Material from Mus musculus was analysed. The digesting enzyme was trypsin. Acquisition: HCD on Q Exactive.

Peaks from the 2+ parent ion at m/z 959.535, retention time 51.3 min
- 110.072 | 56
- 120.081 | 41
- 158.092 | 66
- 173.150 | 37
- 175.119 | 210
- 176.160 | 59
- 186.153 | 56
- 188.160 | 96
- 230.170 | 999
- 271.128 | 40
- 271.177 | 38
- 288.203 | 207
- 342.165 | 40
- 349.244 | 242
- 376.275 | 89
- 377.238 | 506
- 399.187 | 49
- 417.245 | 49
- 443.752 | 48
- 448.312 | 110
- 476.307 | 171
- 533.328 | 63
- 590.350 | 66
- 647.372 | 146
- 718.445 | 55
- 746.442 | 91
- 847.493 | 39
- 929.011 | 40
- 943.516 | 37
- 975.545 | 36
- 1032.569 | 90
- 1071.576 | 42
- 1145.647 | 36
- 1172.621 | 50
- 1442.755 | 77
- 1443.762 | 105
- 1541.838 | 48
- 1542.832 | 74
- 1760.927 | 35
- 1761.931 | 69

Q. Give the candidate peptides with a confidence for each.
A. (+229.16)-FVGGGVTGAGLVQEEIR
Reliability: 99%

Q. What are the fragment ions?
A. 230.170 (intact tag); 377.238 (b1); 349.244 (a1); 175.119 (y1); 288.203 (y2); 476.307 (b2); 647.372 (b5); 448.312 (a2); 1443.762 (y15 M+1); 746.442 (b6); 1032.569 (b10); 1442.755 (y15); 1542.832 (y16 M+1); 158.092 (y1-NH3); 590.350 (b4); 533.328 (b3); 718.445 (a6); 1172.621 (y11); 417.245 (y3); 1541.838 (y16); 1071.576 (y10); 120.081 (Imm-F); 847.493 (b7); 271.177 (y2-NH3); 943.516 (y8); 1145.647 (b11); 975.545 (b9)

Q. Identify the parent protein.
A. Poly(ADP-ribose) glycohydrolase (Parg, O88622), residues 735 to 751.

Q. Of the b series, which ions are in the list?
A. b1, b2, b3, b4, b5, b6, b7, b9, b10 and b11.

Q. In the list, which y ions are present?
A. y1, y2, y3, y8, y10, y11, y15 and y16.